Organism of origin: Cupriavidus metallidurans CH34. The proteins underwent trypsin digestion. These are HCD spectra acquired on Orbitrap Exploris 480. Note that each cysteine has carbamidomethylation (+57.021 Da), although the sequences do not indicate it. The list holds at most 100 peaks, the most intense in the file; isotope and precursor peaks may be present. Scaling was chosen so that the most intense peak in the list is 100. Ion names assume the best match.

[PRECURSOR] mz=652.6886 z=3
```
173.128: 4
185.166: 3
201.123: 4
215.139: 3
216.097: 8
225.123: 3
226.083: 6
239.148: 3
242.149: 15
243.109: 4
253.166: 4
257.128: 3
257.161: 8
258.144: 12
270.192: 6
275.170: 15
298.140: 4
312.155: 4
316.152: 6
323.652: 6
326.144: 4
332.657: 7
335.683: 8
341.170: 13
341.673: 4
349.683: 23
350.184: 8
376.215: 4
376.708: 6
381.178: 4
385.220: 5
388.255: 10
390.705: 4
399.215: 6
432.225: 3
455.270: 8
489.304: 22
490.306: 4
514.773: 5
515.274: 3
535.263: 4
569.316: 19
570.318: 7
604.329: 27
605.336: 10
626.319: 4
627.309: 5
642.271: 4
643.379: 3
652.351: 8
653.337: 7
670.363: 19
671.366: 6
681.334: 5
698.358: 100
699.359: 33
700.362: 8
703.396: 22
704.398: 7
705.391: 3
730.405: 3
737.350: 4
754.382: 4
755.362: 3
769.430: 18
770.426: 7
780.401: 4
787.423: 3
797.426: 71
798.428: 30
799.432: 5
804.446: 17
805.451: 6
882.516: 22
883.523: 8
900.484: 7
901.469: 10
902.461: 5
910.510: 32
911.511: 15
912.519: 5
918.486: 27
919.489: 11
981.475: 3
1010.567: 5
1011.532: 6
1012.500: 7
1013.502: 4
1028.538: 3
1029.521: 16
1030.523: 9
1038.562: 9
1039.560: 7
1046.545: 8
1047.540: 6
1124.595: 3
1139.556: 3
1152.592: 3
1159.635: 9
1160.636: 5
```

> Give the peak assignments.
m/z 173.128: internal-TV-CO
m/z 201.123: internal-TV
m/z 215.139: internal-TL
m/z 216.097: internal-NT
m/z 242.149: internal-LQ
m/z 243.109: internal-QN
m/z 253.166: b2-NH3
m/z 257.161: y2-H2O
m/z 258.144: y2-NH3
m/z 270.192: b2
m/z 275.170: y2
m/z 298.140: internal-TVD-H2O
m/z 316.152: internal-TVD
m/z 341.170: b6-NH3^2
m/z 341.673: b6-NH3^2 iso1
m/z 349.683: b6^2
m/z 350.184: b6^2 iso1
m/z 388.255: y3
m/z 390.705: b7-NH3^2
m/z 399.215: b7^2
m/z 455.270: b4
m/z 489.304: y4
m/z 490.306: y4 iso1
m/z 514.773: y9-H2O^2
m/z 515.274: y9-H2O^2 iso1
m/z 569.316: b5
m/z 570.318: b5 iso1
m/z 604.329: y5
m/z 605.336: y5 iso1
m/z 670.363: a6
m/z 671.366: a6 iso1
m/z 681.334: b6-NH3
m/z 698.358: b6
m/z 699.359: b6 iso1
m/z 700.362: b6 iso2
m/z 703.396: y6
m/z 704.398: y6 iso1
m/z 769.430: a7
m/z 780.401: b7-NH3
m/z 787.423: y7-NH3
m/z 797.426: b7
m/z 798.428: b7 iso1
m/z 799.432: b7 iso2
m/z 804.446: y7
m/z 805.451: y7 iso1
m/z 882.516: a8
m/z 883.523: a8 iso1
m/z 900.484: y8-H2O
m/z 901.469: y8-NH3
m/z 910.510: b8
m/z 911.511: b8 iso1
m/z 912.519: b8 iso2
m/z 918.486: y8
m/z 919.489: y8 iso1
m/z 1010.567: a9
m/z 1028.538: y9-H2O
m/z 1029.521: y9-NH3
m/z 1030.523: y9-NH3 iso1
m/z 1038.562: b9
m/z 1039.560: b9 iso1
m/z 1046.545: y9
m/z 1047.540: y9 iso1
m/z 1159.635: y10
m/z 1160.636: y10 iso1

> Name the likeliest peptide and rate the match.
LRGQNEVLQNTVDTLQK
Probability: 99%

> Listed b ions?
b2, b4, b5, b6, b7, b8 and b9.

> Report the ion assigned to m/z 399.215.
The peak at m/z 399.215 is the ion b7^2, which here means the first 7 residues (LRGQNEV), charge 2+.

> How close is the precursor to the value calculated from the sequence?
The theoretical value, m/z 652.6885, yields a relative error of +0.2 ppm.

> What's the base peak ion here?
The identity of the m/z 698.358 peak is b6: the first 6 residues (LRGQNE), charge 1+.